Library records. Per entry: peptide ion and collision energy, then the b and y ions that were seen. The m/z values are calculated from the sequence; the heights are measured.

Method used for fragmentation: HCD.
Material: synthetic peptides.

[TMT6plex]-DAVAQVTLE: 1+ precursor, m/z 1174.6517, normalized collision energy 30
[
261.14 -> I=10 y2
345.20 -> I=210 b1
362.19 -> I=10 y3
416.23 -> I=340 b2
461.26 -> I=10 y4
515.30 -> I=779 b3
586.34 -> I=609 b4
589.32 -> I=10 y5
714.40 -> I=999 b5
813.47 -> I=839 b6
914.51 -> I=400 b7
1027.60 -> I=210 b8
]

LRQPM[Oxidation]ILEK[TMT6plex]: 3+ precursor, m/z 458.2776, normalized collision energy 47
[
199.63 -> I=70 b3++
248.16 -> I=40 b4++
253.16 -> I=350 y2++
270.19 -> I=280 b2
376.28 -> I=519 y1
398.25 -> I=999 b3
495.30 -> I=30 b4
505.32 -> I=460 y2
618.40 -> I=140 y3
642.34 -> I=120 b5
731.49 -> I=20 y4
755.42 -> I=20 b6
]

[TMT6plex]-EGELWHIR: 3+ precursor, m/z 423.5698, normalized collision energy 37
[
175.12 -> I=360 y1
213.13 -> I=170 y3++
288.20 -> I=260 y2
306.17 -> I=20 y4++
359.21 -> I=120 b1
416.23 -> I=270 b2
425.26 -> I=589 y3
545.28 -> I=999 b3
611.34 -> I=270 y4
658.36 -> I=210 b4
724.43 -> I=30 y5
844.44 -> I=20 b5
910.49 -> I=20 y7
]

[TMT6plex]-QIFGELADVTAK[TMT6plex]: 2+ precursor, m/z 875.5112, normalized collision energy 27
[
358.23 -> I=849 b1
376.28 -> I=539 y1
447.31 -> I=330 y2
471.31 -> I=799 b2
548.36 -> I=480 y3
618.38 -> I=490 b3
647.43 -> I=999 y4
675.40 -> I=170 b4
762.46 -> I=330 y5
804.45 -> I=509 b5
833.49 -> I=480 y6
917.53 -> I=370 b6
946.58 -> I=300 y7
988.57 -> I=270 b7
1103.59 -> I=689 b8
1132.64 -> I=390 y9
1202.66 -> I=150 b9
1279.71 -> I=410 y10
1303.71 -> I=120 b10
1374.75 -> I=80 b11
1392.79 -> I=290 y11
]

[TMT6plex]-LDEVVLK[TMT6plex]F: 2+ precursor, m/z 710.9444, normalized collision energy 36
[
166.09 -> I=380 y1
343.25 -> I=519 b1
458.28 -> I=999 b2
523.34 -> I=649 y2
587.32 -> I=669 b3
628.40 -> I=739 b7++
636.43 -> I=519 y3
686.39 -> I=889 b4
735.50 -> I=500 y4
785.46 -> I=889 b5
834.57 -> I=320 y5
898.54 -> I=639 b6
963.61 -> I=549 y6
1078.63 -> I=579 y7
]